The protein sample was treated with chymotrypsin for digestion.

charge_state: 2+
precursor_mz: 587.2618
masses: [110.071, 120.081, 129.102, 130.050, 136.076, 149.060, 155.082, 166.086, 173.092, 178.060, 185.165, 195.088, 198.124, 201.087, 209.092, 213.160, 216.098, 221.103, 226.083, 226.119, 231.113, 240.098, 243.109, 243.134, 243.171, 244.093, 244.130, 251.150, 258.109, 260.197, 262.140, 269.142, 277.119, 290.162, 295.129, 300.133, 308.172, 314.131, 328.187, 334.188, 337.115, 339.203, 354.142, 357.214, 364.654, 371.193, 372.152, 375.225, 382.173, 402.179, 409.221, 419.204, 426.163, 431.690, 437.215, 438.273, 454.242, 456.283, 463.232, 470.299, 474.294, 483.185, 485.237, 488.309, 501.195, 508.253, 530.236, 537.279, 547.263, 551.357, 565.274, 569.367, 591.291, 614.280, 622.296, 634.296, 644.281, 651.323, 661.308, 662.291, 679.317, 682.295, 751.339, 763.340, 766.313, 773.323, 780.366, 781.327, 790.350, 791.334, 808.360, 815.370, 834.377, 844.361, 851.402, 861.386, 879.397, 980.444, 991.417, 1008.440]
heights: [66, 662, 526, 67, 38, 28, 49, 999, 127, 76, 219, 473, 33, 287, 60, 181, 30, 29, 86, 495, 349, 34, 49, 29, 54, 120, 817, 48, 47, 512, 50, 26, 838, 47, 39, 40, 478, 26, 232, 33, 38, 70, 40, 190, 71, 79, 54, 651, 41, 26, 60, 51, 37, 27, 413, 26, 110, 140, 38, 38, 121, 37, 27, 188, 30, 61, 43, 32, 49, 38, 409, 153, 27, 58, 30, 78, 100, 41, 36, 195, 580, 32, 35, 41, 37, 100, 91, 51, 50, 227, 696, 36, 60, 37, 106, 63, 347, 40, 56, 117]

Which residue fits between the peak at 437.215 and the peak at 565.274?
The separation is 128.059, consistent with glutamine (Q) at residue mass 128.059.

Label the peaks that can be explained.
* 166.086 = y1
* 277.119 = y2-H2O
* 808.360 = b7
* 120.081 = immonium F
* 679.317 = b6
* 308.172 = b3
* 195.088 = b2
* 437.215 = b4
* 565.274 = b5
* 879.397 = b8
* 201.087 = EA internal
* 791.334 = b7-NH3
* 662.291 = b6-NH3
* 173.092 = EA-CO internal
* 244.093 = NE internal
* 1008.440 = b9
* 851.402 = a8
* 780.366 = a7
* 226.083 = NE-H2O internal
* 371.193 = LEQ internal
* 110.071 = immonium H
* 861.386 = b8-H2O
* 508.253 = HLEQ internal
* 409.221 = a4
* 991.417 = b9-NH3
* 372.152 = EQN internal
* 419.204 = b4-H2O
* 790.350 = b7-H2O
* 547.263 = b5-H2O
* 243.109 = QN internal
* 251.150 = HL internal
* 290.162 = b3-H2O
* 258.109 = EQ internal
* 651.323 = a6
* 354.142 = EQN-H2O internal
* 980.444 = a9
* 295.129 = y2
* 661.308 = b6-H2O
* 240.098 = EQ-H2O internal
* 537.279 = a5
* 216.098 = NE-CO internal
* 501.195 = EQNE internal
* 243.134 = LE internal
* 431.690 = b8-NH3++
* 485.237 = LEQN internal

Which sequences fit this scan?
1) GHLEQNEAEF - 0.99

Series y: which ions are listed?
y1 and y2.

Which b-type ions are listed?
b2, b3, b4, b5, b6, b7, b8 and b9.

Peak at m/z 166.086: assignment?
m/z 166.086 is due to y1, that is, the last residue (F), charge 1+.

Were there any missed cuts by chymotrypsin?
1 left uncut: after L3.